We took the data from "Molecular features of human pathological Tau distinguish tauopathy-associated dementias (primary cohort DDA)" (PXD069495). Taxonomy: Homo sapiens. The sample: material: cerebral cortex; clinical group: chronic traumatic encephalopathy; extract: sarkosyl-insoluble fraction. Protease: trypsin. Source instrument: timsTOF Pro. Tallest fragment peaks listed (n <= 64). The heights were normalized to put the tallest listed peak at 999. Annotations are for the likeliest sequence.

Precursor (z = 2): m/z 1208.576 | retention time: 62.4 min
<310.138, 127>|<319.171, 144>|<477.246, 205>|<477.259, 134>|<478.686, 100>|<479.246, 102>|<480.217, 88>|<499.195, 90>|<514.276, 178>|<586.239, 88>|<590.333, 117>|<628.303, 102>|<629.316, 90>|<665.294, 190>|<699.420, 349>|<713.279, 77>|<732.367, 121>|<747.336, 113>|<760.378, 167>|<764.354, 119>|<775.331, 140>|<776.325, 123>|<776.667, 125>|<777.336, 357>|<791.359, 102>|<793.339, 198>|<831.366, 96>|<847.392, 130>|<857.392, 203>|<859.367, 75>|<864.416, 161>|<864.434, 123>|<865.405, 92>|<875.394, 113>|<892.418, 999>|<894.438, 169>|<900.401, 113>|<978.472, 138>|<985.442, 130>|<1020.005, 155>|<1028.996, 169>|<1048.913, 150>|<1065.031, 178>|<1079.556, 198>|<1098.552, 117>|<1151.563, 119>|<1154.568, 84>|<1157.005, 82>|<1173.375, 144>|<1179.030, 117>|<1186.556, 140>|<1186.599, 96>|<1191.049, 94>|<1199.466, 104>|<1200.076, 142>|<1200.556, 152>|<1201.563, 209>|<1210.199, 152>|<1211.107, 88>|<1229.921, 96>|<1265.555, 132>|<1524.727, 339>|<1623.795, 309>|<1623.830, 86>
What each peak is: {"y4": 477.25, "y5 +L": 590.33, "y11": 1154.57, "y15": 1524.73, "y16 +V": 1623.80, "b4": 480.22, "b6 +NA": 665.29, "b7 +Q": 793.34, "b8 +V": 892.42, "y10-18": 1079.56, "b7-18": 775.33, "b7-17": 776.33, "b8-17": 875.39, "a8": 864.42, "precursor-17^2": 1200.08}
Leading candidate: TYNTNAQVPDSAGTATAYLC(+71.04)GVK - strong
Modifications: propionamide on C20
Chemical formula: C103H162N28O37S
Calculated mass: 2415.1376 Da
Intensity explained: 34%
Protein match: Alkaline phosphatase, tissue-nonspecific isozyme (ALPL, P05186)
Position in protein: 100-122
Organism: Homo sapiens
Observed mass: 2415.137 Da
Order not shown by the fragments: T1-T4, N5-A6, P9-A12, G13-Y18, C20-K23